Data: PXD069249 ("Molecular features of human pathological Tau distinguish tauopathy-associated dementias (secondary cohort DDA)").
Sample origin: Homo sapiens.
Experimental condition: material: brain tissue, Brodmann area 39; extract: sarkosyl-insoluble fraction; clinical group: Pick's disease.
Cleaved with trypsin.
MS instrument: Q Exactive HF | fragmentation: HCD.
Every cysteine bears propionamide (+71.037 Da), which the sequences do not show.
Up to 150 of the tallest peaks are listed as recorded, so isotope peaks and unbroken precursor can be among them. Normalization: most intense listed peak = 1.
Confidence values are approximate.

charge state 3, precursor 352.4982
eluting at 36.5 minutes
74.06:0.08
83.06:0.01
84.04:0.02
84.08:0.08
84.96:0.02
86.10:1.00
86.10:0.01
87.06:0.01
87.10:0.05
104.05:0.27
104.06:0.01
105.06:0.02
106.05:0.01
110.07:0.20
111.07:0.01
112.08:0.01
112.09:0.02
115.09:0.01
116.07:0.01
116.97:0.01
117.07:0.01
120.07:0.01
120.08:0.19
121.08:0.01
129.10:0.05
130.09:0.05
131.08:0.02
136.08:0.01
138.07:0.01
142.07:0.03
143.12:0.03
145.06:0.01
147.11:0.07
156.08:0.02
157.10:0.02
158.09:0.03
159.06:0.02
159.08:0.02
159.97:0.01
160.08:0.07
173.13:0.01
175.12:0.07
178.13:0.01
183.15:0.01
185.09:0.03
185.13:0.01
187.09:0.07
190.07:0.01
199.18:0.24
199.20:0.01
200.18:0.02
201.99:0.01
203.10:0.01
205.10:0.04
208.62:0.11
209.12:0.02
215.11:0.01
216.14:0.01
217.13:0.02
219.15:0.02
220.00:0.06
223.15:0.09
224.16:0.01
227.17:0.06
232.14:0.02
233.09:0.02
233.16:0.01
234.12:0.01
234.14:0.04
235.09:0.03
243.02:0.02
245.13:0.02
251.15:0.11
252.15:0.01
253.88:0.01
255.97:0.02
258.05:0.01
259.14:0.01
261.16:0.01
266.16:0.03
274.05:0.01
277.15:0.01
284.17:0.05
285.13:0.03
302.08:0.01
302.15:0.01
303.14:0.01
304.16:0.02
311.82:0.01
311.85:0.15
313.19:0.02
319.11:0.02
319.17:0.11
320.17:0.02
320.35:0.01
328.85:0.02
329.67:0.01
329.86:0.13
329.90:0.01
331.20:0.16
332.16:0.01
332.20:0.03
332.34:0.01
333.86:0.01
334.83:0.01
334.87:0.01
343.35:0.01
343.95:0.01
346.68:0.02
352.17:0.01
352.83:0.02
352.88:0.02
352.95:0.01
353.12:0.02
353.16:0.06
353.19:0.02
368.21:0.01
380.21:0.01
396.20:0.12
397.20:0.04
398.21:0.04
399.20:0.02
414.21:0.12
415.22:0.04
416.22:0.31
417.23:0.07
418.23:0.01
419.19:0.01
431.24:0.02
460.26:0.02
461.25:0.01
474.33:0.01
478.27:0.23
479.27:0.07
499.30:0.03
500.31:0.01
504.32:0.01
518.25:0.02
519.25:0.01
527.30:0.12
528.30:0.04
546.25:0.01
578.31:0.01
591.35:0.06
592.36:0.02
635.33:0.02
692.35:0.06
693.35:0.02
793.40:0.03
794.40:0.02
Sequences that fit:
1. MMTGGFFHK	99%
PTMs: none
Molecular formula: C48H70N12O11S2
Protein: 4-aminobutyrate aminotransferase, mitochondrial (ABAT, P80404)
Position in protein: 359-367
Neutral mass: 1054.473 Da
Residues the ladder does not order: none
Ion assignments: 74.06 y1^2; 84.08 imm K-NH3; 104.05 imm M; 105.06 imm M M+1; 110.07 imm H; 111.07 imm H M+1; 120.08 imm F; 121.08 imm F M+1; 129.10 y1-H2O; 130.09 y1-NH3; 147.11 y1; 235.09 a2; 266.16 y2-H2O; 284.17 y2; 346.68 y6^2; 414.21 y3-NH3; 415.22 y3-NH3 M+1; 431.24 y3; 578.31 y4; 635.33 y5; 692.35 y6; 693.35 y6 M+1; 793.40 y7; 794.40 y7 M+1